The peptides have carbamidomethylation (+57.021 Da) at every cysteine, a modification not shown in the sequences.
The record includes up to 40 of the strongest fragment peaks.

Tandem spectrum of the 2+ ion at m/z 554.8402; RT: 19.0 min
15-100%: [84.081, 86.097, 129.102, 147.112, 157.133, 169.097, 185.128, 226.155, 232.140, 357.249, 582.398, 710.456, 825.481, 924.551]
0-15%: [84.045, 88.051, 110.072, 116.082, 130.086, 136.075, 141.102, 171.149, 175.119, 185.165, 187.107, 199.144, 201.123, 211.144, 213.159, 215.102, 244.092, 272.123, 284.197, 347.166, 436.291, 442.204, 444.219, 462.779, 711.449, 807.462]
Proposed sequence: ALVDGAPKPLK (99%)
Molecular formula: C51H89N13O14; Theoretical neutral mass: 1107.6652 Da; Precursor mass error: +0.6 ppm; Bond coverage: 6 of 10; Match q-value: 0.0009; Species: Pseudoramibacter alactolyticus; Measured neutral mass: 1107.666 Da; Residues whose order the peaks leave open: A1-L2, G5-A6, P7-K8, P9-L10
Interpreted peaks:
m/z 147.112: y1
m/z 357.249: y3
m/z 582.398: y5
m/z 710.456: y7
m/z 825.481: y8
m/z 924.551: y9
m/z 462.779: y9++
m/z 185.128: b2
m/z 284.197: b3
m/z 129.102: y1-H2O
m/z 130.086: y1-NH3
m/z 157.133: a2
m/z 141.102: int. AP-CO
m/z 169.097: int. AP
m/z 185.165: int. LV-CO
m/z 187.107: int. VD-CO
m/z 211.144: int. PL
m/z 213.159: int. LV
m/z 215.102: int. VD
m/z 226.155: int. PK
m/z 244.092: int. DGA
m/z 272.123: int. VDG
m/z 436.291: int. PKPL
m/z 84.081: immonium K-NH3
m/z 86.097: immonium L/I

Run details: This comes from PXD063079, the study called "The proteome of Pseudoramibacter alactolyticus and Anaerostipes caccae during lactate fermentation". Species listed for the study: Anaerostipes caccae and Pseudoramibacter alactolyticus. Conditions of this sample: material: cells; time: mid-exponential phase. The proteins underwent trypsin digestion. Mass spectrometer: Q Exactive. Fragmentation method: HCD.